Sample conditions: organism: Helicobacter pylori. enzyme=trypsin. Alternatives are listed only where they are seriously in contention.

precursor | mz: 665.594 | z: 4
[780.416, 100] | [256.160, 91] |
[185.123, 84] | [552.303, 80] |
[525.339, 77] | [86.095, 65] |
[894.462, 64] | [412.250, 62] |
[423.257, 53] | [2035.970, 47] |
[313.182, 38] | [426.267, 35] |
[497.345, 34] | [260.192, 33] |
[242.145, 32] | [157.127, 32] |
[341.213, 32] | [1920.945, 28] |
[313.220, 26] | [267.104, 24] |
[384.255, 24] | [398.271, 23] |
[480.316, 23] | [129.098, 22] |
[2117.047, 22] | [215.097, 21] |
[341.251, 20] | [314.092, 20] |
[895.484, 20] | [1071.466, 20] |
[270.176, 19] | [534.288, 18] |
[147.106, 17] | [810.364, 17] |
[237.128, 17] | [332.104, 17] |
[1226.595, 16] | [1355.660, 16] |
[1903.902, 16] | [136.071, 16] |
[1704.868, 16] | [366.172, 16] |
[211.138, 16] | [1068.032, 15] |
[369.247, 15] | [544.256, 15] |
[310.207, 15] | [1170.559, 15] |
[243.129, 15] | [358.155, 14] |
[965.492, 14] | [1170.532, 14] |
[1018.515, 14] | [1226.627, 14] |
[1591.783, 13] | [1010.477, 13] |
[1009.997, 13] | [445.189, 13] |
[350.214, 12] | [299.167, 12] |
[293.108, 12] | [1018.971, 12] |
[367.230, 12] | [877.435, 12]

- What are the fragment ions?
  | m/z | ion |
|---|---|
| 260.192 | y2 |
| 423.257 | y3 |
| 552.303 | y4 |
| 780.416 | y6 |
| 894.462 | y7 |
| 965.492 | y8 |
| 1226.595 | y10 |
| 1355.660 | y11 |
| 1591.783 | y13 |
| 1704.868 | y14 |
| 1920.945 | y16 |
| 2035.970 | y17 |
| 1068.032 | y18(2+) |
| 369.247 | b4 |
| 426.267 | b5 |
| 525.339 | b6 |
| 534.288 | y4-H2O |
| 877.435 | y7-NH3 |
| 1903.902 | y16-NH3 |
| 2117.047 | y18-H2O |
| 497.345 | a6 |
| 86.095 | imm(L/I) |

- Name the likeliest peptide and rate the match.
  LAALGVVDSEIVHEFNANDLEYLK (confidence 99%)

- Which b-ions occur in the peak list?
  b4, b5 and b6.

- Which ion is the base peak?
  m/z: 780.416 | Ion: y6 | Description: the last 6 residues (DLEYLK), charge 1+

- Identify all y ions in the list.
  y2, y3, y4, y6, y7, y8, y10, y11, y13, y14, y16, y17 and y18.